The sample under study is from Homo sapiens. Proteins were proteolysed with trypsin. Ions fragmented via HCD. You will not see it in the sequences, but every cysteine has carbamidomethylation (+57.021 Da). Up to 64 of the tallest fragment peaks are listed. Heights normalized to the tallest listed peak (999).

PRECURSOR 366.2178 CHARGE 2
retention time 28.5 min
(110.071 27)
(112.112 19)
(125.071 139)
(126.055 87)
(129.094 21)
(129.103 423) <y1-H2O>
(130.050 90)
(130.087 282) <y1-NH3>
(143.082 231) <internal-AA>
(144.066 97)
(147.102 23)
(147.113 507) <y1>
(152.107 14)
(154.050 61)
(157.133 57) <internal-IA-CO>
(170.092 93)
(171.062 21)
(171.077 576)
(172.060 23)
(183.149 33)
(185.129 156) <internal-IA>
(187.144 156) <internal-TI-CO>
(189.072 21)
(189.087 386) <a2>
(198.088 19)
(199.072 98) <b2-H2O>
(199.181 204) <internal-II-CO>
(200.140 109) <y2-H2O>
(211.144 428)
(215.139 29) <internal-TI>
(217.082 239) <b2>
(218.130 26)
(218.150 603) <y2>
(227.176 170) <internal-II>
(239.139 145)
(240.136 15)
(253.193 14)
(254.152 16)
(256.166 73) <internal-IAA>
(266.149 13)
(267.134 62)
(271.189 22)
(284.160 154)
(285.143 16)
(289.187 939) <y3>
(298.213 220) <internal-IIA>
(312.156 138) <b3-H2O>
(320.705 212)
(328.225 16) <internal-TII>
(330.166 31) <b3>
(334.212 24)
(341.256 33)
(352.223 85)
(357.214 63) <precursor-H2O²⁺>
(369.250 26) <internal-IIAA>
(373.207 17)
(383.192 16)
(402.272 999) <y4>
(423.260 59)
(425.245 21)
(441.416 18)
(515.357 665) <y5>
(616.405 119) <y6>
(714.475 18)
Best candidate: N[Deamidated]TIIAAK
How sure: tentative, 50%
Alternative assignments: N[Deamidated]TLLAAK (tentative, 50%)